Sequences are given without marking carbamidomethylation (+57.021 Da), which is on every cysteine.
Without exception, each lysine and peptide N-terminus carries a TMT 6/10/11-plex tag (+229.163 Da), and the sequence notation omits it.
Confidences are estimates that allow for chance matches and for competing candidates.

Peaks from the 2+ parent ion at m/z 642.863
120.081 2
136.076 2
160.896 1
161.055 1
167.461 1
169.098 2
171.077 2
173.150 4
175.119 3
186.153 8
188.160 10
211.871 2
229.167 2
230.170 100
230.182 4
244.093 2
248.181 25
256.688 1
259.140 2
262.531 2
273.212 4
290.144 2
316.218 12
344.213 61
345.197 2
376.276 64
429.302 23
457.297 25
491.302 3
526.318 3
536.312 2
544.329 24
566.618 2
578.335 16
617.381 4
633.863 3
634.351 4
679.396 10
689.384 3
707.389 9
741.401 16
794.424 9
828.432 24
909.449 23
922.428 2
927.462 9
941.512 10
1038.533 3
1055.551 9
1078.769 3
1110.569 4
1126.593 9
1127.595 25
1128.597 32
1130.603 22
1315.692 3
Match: NISYSDK
Conf.: 0.99
Chemical formula: C51[13C]8H95N11[15N]2O18 | Calculated monoisotopic mass: 1283.7127 Da | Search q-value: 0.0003 | Source protein: Merlin (NF2, P35240) | Residues: 263-269 | Residues whose order the peaks leave open: none
Ion assignments:
y(1) +K 376.276
y(2) +D 491.302
y(3) +S 578.335
y(4) +Y 741.401
y(5) +S 828.432
y(6) +I 941.512
b(1) +N 344.213
b(2) +I 457.297
b(3) +S 544.329
b(4) +Y 707.389
b(5) +S 794.424
b(6) +D 909.449
b(3)-H2O 526.318
b(4)-H2O 689.384
a(1) 316.218
a(2) 429.302
a(4) 679.396
p-H2O^2 633.863
p-NH3^2 634.351
immonium Y 136.076
cleaved tag 230.170

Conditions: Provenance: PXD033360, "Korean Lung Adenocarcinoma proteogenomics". Sample: Homo sapiens. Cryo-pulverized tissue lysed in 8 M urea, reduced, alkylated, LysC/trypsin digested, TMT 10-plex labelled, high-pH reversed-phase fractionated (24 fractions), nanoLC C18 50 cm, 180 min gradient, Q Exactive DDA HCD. Experimental condition: material: lung tissue; clinical group: never-smoker lung adenocarcinoma without EGFR or ALK alteration; extract: tryptic peptides, high-pH reversed-phase fraction, global proteome; fraction: 19. Digest: trypsin. The instrument in this experiment was Q Exactive; ions were fragmented by HCD.